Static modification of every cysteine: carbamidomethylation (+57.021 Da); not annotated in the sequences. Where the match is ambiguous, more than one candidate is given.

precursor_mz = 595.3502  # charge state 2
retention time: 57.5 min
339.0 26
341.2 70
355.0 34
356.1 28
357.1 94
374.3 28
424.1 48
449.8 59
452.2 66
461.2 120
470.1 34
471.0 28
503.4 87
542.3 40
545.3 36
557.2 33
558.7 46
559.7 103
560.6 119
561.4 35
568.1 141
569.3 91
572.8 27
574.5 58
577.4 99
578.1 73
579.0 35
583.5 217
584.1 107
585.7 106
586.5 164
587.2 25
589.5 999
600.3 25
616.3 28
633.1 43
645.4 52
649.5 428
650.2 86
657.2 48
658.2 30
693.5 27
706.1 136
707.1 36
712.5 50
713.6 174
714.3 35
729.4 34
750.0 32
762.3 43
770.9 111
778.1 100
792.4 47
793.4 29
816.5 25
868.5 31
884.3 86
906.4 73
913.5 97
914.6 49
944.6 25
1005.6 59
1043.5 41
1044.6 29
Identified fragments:
m/z 374.3: y3 +QVK
m/z 461.2: y4 +S
m/z 574.5: y5 +L
m/z 645.4: y6 +A
m/z 792.4: y7 +F
m/z 906.4: y8 +N
m/z 1005.6: y9 +V
m/z 503.4: y9^2+
m/z 559.7: y10^2+ +I
m/z 545.3: b5
m/z 616.3: b6 +A
m/z 729.4: b7 +L
m/z 816.5: b8 +S
m/z 944.6: b9 +Q
m/z 1043.5: b10 +V
m/z 357.1: y3-NH3
m/z 712.5: b7-NH3
m/z 586.5: parent-H2O^2+
m/z 793.4: y7 isotope
m/z 1044.6: b10 isotope
Assignment: AIVNFALSQVK
ID confidence: 99%
PTMs: none | Elemental formula: C55H92N14O15 | Mass error: -0.7 ppm | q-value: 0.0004

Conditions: Proteins were proteolysed with trypsin. Fragmentation was carried out by CID. The fragment scans are low resolution (about ±0.5 m/z).